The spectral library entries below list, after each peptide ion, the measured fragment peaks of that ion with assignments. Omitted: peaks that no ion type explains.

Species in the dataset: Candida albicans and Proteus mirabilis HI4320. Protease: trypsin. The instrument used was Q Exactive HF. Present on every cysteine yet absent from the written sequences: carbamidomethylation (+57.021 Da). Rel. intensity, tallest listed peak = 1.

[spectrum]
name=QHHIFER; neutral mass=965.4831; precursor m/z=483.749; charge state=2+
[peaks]
120.08		0.113 <F immonium>
157.11		0.027 <y1-H2O>
158.09		0.114 <y1-NH3>
175.12		0.719 <y1>
223.16		0.515 <int. HI-CO>
233.16		0.051 <int. IF-CO>
247.13		0.020 <int. HH-CO>
248.11		0.465 <b2-H2O>
249.10		0.512 <b2-NH3>
249.12		0.054 <int. FE-CO>
251.15		0.352 <int. HI>
261.16		0.049 <int. IF>
266.12		0.069 <b2>
275.12		0.077 <int. HH>
277.12		0.082 <int. FE>
287.14		0.104 <y2-NH3>
304.16		0.109 <y2>
351.19		0.074 <y5++>
385.17		0.137 <b3-H2O>
386.16		0.296 <b3-NH3>
398.22		0.061 <int. HIF>
403.18		0.038 <b3>
419.72		0.045 <y6++>
434.20		0.140 <y3-NH3>
451.23		0.531 <y3>
474.74		0.018 <parent-H2O++>
475.24		0.020 <parent-NH3++>
498.25		0.018 <b4-H2O>
527.26		0.040 <int. HIFE>
547.29		0.034 <y4-NH3>
564.31		0.763 <y4>
646.31		0.018 <b5-NH3>
684.35		0.089 <y5-NH3>
701.37		1.000 <y5>
838.43		0.029 <y6>
Estimated confidence: very high, 99%

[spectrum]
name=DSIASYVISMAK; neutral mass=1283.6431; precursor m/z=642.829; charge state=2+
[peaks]
129.10		0.515 <y1-H2O>
136.08		0.666 <Y immonium>
147.11		0.445 <y1>
157.13		0.620 <int. IA-CO>
175.07		0.702 <a2>
185.13		0.443 <int. IA>
201.12		0.471 <y2-NH3>
203.07		0.484 <b2>
218.15		0.625 <y2>
223.11		0.295 <int. SY-CO>
251.10		0.574 <int. SY>
263.14		0.254 <int. YV>
298.14		0.831 <b3-H2O>
304.13		0.442 <int. ASY-H2O>
316.15		0.441 <b3>
322.14		0.357 <int. ASY>
332.16		0.378 <y3-NH3>
349.19		0.483 <y3>
350.17		0.572 <int. SYV>
421.21		0.302 <int. ASYV>
436.22		1.000 <y4>
549.31		0.754 <y5>
648.37		0.328 <y6>
898.47		0.430 <y8>
969.51		0.318 <y9>
Estimated confidence: very high, 99%

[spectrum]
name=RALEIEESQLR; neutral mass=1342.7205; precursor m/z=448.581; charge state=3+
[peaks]
157.11		0.051 <y1-H2O>
158.09		0.135 <y1-NH3>
175.12		0.490 <y1>
198.09		0.038 <int. SQ-H2O>
200.15		0.026 <a2>
211.12		0.048 <b2-NH3>
215.14		0.083 <int. LE-CO>
216.10		0.087 <int. SQ>
228.14		0.069 <b2>
243.13		0.027 <int. LE>
271.18		0.123 <y2-NH3>
288.20		0.153 <y2>
313.23		0.119 <a3>
341.23		0.214 <b3>
399.23		0.075 <y3-NH3>
416.26		0.076 <y3>
442.28		0.292 <a4>
453.25		0.048 <b4-NH3>
470.27		1.000 <b4>
503.29		0.306 <y4>
555.36		0.130 <a5>
583.35		0.145 <b5>
614.33		0.066 <y5-H2O>
632.34		0.302 <y5>
684.40		0.083 <a6>
712.40		0.075 <b6>
743.37		0.101 <y6-H2O>
761.38		0.121 <y6>
Estimated confidence: very high, 99%

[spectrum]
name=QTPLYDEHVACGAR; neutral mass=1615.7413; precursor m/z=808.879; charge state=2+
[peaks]
129.07		0.100 <int. GA>
136.08		0.213 <Y immonium>
143.12		0.080 <int. VA-CO>
158.09		0.088 <y1-NH3>
171.11		0.117 <int. VA>
175.12		0.443 <y1>
183.15		1.000 <int. PL-CO>
199.11		0.061 <int. TP>
202.12		0.214 <a2>
211.14		0.635 <int. PL>
212.10		0.393 <b2-H2O>
213.09		0.075 <b2-NH3>
230.11		0.182 <b2>
249.10		0.081 <int. EH-H2O>
267.11		0.091 <int. EH>
279.10		0.059 <int. YD>
303.18		0.162 <y3>
309.15		0.071 <b3-H2O>
310.14		0.407 <b3-NH3>
374.21		0.106 <int. PLY>
382.13		0.096 <int. DEH>
392.18		0.065 <int. LYD>
423.22		0.097 <b4-NH3>
463.21		0.266 <y4>
481.21		0.053 <int. DEHV>
489.23		0.365 <int. PLYD>
517.21		0.066 <y5-NH3>
534.25		0.971 <y5>
545.20		0.071 <int. YDEH>
589.26		0.098 <y10++>
618.28		0.084 <int. PLYDE>
633.31		0.630 <y6>
694.32		0.101 <y12++>
753.34		0.064 <y7-NH3>
755.34		0.162 <int. PLYDEH>
770.37		0.790 <y7>
881.40		0.116 <y8-H2O>
899.41		0.773 <y8>
967.42		0.061 <b8-NH3>
1014.44		0.719 <y9>
1160.49		0.069 <y10-NH3>
1177.50		0.659 <y10>
1290.59		0.141 <y11>
1387.64		0.620 <y12>
Estimated confidence: very high, 99%

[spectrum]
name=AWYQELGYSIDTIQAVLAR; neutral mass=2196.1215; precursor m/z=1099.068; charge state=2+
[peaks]
136.08		0.807 <Y immonium>
157.13		0.051 <int. LA-CO>
159.09		0.375 <W immonium>
175.12		0.412 <y1>
185.13		0.043 <int. LA>
201.12		0.040 <int. SI>
215.14		0.041 <int. TI>
229.13		0.049 <y2-NH3>
230.13		0.286 <a2>
246.16		0.147 <y2>
258.13		1.000 <b2>
264.14		0.037 <int. YQ-CO>
292.13		0.644 <int. YQ>
299.17		0.046 <int. QAV>
322.15		0.131 <int. WY-CO>
342.21		0.057 <y3-NH3>
350.15		0.067 <int. WY>
359.24		0.317 <y3>
371.19		0.156 <int. QEL>
458.31		0.165 <y4>
478.21		0.081 <int. WYQ>
529.34		0.190 <y5>
549.24		0.078 <b4>
640.38		0.042 <y6-NH3>
657.41		0.202 <y6>
661.27		0.053 <b5-NH3>
678.28		0.179 <b5>
770.48		0.112 <y7>
871.54		0.637 <y8>
986.57		0.377 <y9>
1186.68		0.655 <y11>
1332.69		0.047 <y12-NH3>
1349.74		0.273 <y12>
1406.76		0.784 <y13>
1519.85		0.375 <y14>
1648.86		0.133 <y15>
1649.88		0.157 <y15 isotope>
1776.92		0.064 <y16>
Estimated confidence: very high, 99%